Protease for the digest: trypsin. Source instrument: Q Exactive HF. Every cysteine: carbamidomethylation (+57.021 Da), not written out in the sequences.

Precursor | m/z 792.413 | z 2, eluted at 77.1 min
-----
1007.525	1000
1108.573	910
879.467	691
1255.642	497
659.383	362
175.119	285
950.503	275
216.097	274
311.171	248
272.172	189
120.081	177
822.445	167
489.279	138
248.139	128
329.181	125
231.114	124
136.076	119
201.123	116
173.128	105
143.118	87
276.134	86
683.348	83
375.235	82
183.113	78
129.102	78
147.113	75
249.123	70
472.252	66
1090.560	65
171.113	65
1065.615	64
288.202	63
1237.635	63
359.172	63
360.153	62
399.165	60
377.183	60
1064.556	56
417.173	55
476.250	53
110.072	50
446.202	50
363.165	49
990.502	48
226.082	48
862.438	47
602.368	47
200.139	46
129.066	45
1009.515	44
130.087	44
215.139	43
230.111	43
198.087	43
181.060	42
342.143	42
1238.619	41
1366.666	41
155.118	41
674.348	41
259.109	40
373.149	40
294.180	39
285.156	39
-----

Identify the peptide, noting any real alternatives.
LSQFTGAGYGINSIR, probability 99%

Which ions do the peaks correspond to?
1007.525 is y10, 1108.573 is y11, 879.467 is y8, 1255.642 is y12, 659.383 is y6, 175.119 is y1, 950.503 is y9, 216.097 is int SQ, 311.171 is b3-H2O, 120.081 is imm(F), 822.445 is y7, 489.279 is y4, 248.139 is int QF-CO, 329.181 is b3, 231.114 is int FT-H2O, 136.076 is imm(Y), 201.123 is b2, 173.128 is a2, 143.118 is int GI-CO, 276.134 is int QF, 683.348 is y13-H2O++, 375.235 is y3, 183.113 is b2-H2O, 249.123 is int FT, 472.252 is y4-NH3, 1090.560 is y11-H2O, 171.113 is int GI, 288.202 is y2, 1237.635 is y12-H2O, 359.172 is int QFT-H2O, 377.183 is int QFT, 476.250 is b4, 363.165 is int SQF, 990.502 is y10-NH3, 862.438 is y8-NH3, 129.066 is int GA, 230.111 is int TGA, 198.087 is int SQ-H2O, 1238.619 is y12-NH3, 1366.666 is y13-NH3, 285.156 is int GIN

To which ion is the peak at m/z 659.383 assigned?
At m/z 659.383 the ion is y6, which denotes the last 6 residues (GINSIR), charge 1+.